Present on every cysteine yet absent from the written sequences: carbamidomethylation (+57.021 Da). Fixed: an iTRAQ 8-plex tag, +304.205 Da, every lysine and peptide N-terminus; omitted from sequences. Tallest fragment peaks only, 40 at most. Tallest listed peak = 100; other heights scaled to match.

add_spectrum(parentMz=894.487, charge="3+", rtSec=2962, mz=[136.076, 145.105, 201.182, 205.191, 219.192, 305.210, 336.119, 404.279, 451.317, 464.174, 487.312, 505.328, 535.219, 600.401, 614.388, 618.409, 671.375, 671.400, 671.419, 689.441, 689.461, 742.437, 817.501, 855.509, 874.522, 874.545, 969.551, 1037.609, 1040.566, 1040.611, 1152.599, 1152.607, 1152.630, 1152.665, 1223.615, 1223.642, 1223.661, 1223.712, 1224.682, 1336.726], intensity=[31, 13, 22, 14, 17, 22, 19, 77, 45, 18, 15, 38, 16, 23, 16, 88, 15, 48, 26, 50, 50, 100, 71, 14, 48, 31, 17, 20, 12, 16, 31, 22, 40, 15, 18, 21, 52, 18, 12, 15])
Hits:
  VTIAQGYDALSSMANIAGYK [0.99]
Modifications: only the fixed ones
Chemical formula: C105[13C]14H193N29[15N]2O36S
Theoretical neutral mass: 2680.4356 Da
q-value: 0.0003
Source protein: proton-translocating NAD(P)(+) transhydrogenase (NNT, A0ABI7ZK95)
Location: 185-204
Observed mass: 2680.439 Da
Residues the ladder does not order: S11-M13
Ions assigned: y4 742.44, b3 618.41, b1 404.28, b5 817.50, b9 1223.66, b4 689.44, y3 671.40, b6 874.52, y1 451.32, b8 1152.63, b2 505.33, immonium Y 136.08, b3-H2O 600.40, whole tag 305.21, b7 1037.61, internal GYD 336.12, internal QGYD 464.17, y6 969.55, y2 614.39, y7 1040.61, b2-H2O 487.31, b10 1336.73, y5 855.51

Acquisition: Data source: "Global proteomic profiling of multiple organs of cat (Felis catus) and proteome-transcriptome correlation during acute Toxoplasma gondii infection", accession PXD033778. Derived from Felis catus. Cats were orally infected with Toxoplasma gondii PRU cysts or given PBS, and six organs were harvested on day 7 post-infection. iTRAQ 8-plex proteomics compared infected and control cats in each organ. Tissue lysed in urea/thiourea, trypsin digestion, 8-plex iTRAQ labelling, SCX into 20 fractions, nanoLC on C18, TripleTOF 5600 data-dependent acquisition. Recorded for this sample: time: 7 days post-infection. Proteolytic enzyme: trypsin. Instrument for these spectra: TripleTOF 5600.